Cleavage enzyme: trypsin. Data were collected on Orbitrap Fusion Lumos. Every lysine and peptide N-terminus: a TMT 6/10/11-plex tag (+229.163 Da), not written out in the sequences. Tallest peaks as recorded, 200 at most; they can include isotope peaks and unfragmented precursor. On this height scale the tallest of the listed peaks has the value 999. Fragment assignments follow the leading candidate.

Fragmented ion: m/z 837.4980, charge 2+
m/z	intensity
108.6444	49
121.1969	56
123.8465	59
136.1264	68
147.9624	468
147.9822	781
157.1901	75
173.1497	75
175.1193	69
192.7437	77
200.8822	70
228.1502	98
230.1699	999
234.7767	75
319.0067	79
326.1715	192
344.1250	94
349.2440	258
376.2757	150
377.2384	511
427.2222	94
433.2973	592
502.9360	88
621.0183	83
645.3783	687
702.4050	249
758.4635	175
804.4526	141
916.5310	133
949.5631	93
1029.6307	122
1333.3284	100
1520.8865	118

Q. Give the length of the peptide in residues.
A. 11 residues long.

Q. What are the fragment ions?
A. {"230.1699": "intact tag", "326.1715": "PLD internal", "349.2440": "a1", "376.2757": "y1", "377.2384": "b1", "427.2222": "PLDT internal", "433.2973": "y2", "645.3783": "y4", "702.4050": "b4", "758.4635": "y5", "916.5310": "b6", "1029.6307": "b7"}

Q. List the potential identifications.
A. FPLDTLIPDGK (high)

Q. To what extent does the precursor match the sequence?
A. The computed m/z is 837.4976; the error is therefore +0.5 ppm.

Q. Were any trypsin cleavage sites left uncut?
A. None were missed.